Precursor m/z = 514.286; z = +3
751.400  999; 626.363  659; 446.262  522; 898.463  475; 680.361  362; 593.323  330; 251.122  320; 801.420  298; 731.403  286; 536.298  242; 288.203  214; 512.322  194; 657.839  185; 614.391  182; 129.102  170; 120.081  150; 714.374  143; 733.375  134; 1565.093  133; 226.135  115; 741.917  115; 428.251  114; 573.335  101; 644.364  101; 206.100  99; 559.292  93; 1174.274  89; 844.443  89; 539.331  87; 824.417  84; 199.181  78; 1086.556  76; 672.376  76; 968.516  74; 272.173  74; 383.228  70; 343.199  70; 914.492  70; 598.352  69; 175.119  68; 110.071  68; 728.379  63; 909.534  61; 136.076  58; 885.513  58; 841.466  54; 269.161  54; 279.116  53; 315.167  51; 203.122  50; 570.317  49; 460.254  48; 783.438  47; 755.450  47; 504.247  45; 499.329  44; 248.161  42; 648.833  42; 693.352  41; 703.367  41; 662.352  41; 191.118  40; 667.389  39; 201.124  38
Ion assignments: 626.363 (b5), 898.463 (y9-NH3), 731.403 (y7), 288.203 (y2), 512.322 (b4), 714.374 (y7-NH3), 573.335 (y5), 968.516 (b9), 175.119 (y1), 460.254 (y4)
Assignment: RLLENPSSALGDIR
Confidence: 99%
Modifications: none | Elemental formula: C65H113N21O22 | Calculated mass: 1539.8369 Da | Intensity explained: 25% | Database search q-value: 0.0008 | Source protein: Cartilage intermediate layer protein 2 (Cilp2, D3Z7H8) | Position in protein: 1122-1135 | Protein's organism: Mus musculus | Measured neutral mass: 1539.836 Da

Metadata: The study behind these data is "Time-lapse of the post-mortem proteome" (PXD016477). In terms of species, the sample is from Mus musculus. This study follows the proteome of the mouse mandible (dentary) through post-mortem time to see which cellular pathways persist or change after death. Dentaries from adult male mice kept at 21 °C after death were collected at 1, 3, 6, 24, 96, 168 and 720 h post-mortem, with three or four dentaries per time point, and compared by label-free spectral counting. Sample details: strain: CBB6F1; material: mandible (dentary); genotype: wild type; treatment: post-mortem at 21 °C; time: 24 h post-mortem. Digestion protease: trypsin. Analysis was carried out on Q Exactive.